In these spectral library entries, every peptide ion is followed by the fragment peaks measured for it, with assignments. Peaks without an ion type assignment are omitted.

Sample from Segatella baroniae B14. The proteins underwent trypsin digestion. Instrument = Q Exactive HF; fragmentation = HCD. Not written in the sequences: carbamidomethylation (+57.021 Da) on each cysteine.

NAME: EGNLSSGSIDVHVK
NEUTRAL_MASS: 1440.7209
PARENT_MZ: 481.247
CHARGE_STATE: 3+
> 102.055, int 12 (a1+)
> 110.072, int 17 (imm H)
> 129.102, int 20 (y1-H2O+)
> 130.086, int 14 (y1-NH3+)
> 145.061, int 10 (internal SG)
> 147.076, int 18 (internal SS-CO)
> 147.113, int 23 (y1+)
> 169.061, int 29 (b2-H2O+)
> 172.072, int 9 (internal GN)
> 173.128, int 22 (internal LS-CO)
> 175.071, int 13 (internal SS)
> 183.113, int 13 (internal LS-H2O)
> 201.124, int 10 (internal LS)
> 237.135, int 22 (internal VH)
> 246.181, int 16 (y2+)
> 283.104, int 100 (b3-H2O+)
> 301.114, int 17 (b3+)
> 352.161, int 31 (internal DVH)
> 383.240, int 33 (y3+)
> 396.186, int 10 (b4-H2O+)
> 427.740, int 12 (y8++)
> 451.230, int 15 (internal DVHV)
> 471.256, int 10 (y9++)
> 597.336, int 88 (y5+)
> 619.325, int 12 (y12-H2O++)
> 710.423, int 27 (y6+)
> 797.451, int 19 (y7+)
> 854.473, int 37 (y8+)
> 941.502, int 13 (y9+)
ID confidence: 99%

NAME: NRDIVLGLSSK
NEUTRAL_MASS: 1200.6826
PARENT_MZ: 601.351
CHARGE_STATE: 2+
> 84.082, int 67 (imm K-NH3)
> 86.097, int 86 (imm L/I)
> 129.103, int 88 (y1-H2O+)
> 130.087, int 38 (y1-NH3+)
> 147.113, int 84 (y1+)
> 201.124, int 21 (internal LS)
> 216.135, int 18 (y2-H2O+)
> 229.119, int 100 (internal DI)
> 234.145, int 61 (y2+)
> 321.178, int 65 (y3+)
> 384.722, int 10 (b7++)
> 386.180, int 11 (b3+)
> 491.284, int 32 (y5+)
> 499.263, int 11 (b4+)
> 592.346, int 32 (precursor-H2O++)
> 592.843, int 38 (precursor-NH3++)
> 598.333, int 33 (b5+)
> 604.368, int 17 (y6+)
> 683.422, int 10 (a6+)
> 711.417, int 33 (b6+)
> 768.439, int 60 (b7+)
> 853.529, int 33 (a8+)
> 881.523, int 42 (b8+)
> 940.562, int 16 (a9+)
> 950.552, int 12 (b9-H2O+)
> 968.554, int 27 (b9+)
> 1027.589, int 10 (a10+)
> 1055.587, int 13 (b10+)
ID confidence: 99%

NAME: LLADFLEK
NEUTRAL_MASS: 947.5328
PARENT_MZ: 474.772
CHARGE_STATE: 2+
> 84.081, int 2 (imm K-NH3)
> 86.097, int 100 (imm L/I)
> 120.081, int 10 (imm F)
> 129.102, int 5 (y1-H2O+)
> 130.086, int 2 (y1-NH3+)
> 147.113, int 6 (y1+)
> 187.071, int 2 (internal AD)
> 199.180, int 51 (a2+)
> 227.175, int 12 (b2+)
> 233.164, int 2 (internal FL-CO)
> 243.133, int 2 (internal LE)
> 258.144, int 7 (y2-H2O+)
> 261.159, int 2 (internal FL)
> 263.102, int 2 (internal DF)
> 276.155, int 9 (y2+)
> 300.154, int 2 (internal LAD)
> 334.139, int 14 (internal ADF)
> 376.185, int 2 (internal DFL)
> 389.238, int 5 (y3+)
> 447.223, int 5 (internal LADF)
> 536.307, int 10 (y4+)
> 651.334, int 5 (y5+)
> 722.371, int 28 (y6+)
> 835.454, int 7 (y7+)
ID confidence: 99%

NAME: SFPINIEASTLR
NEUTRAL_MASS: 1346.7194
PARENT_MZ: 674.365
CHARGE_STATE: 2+
> 120.081, int 9 (imm F)
> 175.119, int 7 (y1+)
> 183.149, int 62 (internal PI-CO)
> 200.139, int 5 (internal IN-CO)
> 207.113, int 45 (a2+)
> 211.144, int 25 (internal PI)
> 215.139, int 4 (internal TL)
> 228.134, int 5 (internal IN)
> 235.108, int 9 (b2+)
> 325.187, int 33 (internal PIN)
> 332.160, int 7 (b3+)
> 389.248, int 3 (y3+)
> 438.272, int 7 (internal PINI)
> 476.283, int 8 (y4+)
> 547.320, int 24 (y5+)
> 548.803, int 6 (y10-NH3++)
> 557.316, int 30 (y10++)
> 676.362, int 54 (y6+)
> 789.446, int 29 (y7+)
> 886.463, int 8 (y8-NH3+)
> 903.489, int 100 (y8+)
> 1016.572, int 23 (y9+)
> 1113.626, int 39 (y10+)
ID confidence: 99%